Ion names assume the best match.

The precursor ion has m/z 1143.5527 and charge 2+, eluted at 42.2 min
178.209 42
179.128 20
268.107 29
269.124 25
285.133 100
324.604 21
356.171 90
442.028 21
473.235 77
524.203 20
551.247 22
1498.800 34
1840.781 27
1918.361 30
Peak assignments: 473.235 is y(4); 285.133 is b(2); 356.171 is b(3)
Candidate peptides:
1. FHALFSAEADYITFLSPDNK (0.60)

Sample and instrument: Sample organism: Flavobacterium johnsoniae UW101. The sample: strain: UW101; material: soluble fraction; extract: SDS-PAGE gel bands, trypsin digest. Proteins were digested with trypsin. The data come from Orbitrap Fusion Lumos.